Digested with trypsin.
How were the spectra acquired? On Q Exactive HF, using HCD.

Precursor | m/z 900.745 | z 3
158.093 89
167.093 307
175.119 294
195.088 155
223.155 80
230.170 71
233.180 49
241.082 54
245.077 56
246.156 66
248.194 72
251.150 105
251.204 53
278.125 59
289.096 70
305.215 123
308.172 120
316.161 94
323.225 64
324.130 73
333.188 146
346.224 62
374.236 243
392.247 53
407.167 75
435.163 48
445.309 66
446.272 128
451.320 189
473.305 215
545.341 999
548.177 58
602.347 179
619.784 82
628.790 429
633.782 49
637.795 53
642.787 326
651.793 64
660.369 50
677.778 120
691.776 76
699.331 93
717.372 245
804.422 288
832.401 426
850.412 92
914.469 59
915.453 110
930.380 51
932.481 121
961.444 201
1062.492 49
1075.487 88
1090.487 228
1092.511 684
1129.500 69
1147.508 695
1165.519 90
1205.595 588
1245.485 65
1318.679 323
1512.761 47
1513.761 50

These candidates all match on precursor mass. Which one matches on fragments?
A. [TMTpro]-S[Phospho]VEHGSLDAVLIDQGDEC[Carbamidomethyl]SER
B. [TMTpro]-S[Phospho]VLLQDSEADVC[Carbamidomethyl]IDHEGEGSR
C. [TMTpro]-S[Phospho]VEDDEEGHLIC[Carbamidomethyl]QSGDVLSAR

C, namely [TMTpro]-S[Phospho]VEDDEEGHLIC[Carbamidomethyl]QSGDVLSAR.

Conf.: 99%
Labelled peaks:
y1: 175.12
y2: 246.16
y3: 333.19
y4: 446.27
y5: 545.34
y6: 660.37
y8: 804.42
y9: 932.48
y10: 1092.51
y11: 1205.60
y12: 1318.68
y14: 1512.76
b5: 930.38
b8: 1245.49
b9++: 691.78
y1-NH3: 158.09
y3-NH3: 316.16
y9-H2O: 914.47
y9-NH3: 915.45
y10-NH3: 1075.49
b2-H3PO4: 473.31
b3-H3PO4: 602.35
b4-H3PO4: 717.37
b5-H3PO4: 832.40
b6-H3PO4: 961.44
b7-H3PO4: 1090.49
b8-H3PO4: 1147.51
b9-H3PO4++: 642.79
b10-H3PO4++: 699.33
internal GH-CO: 167.09
internal GH: 195.09
internal HL-CO: 223.16
internal ED: 245.08
internal HL: 251.15
internal C[Carbamidomethyl]Q: 289.10
internal GHL: 308.17
internal EGH: 324.13
tag ion: 305.22
y14 13C: 1513.76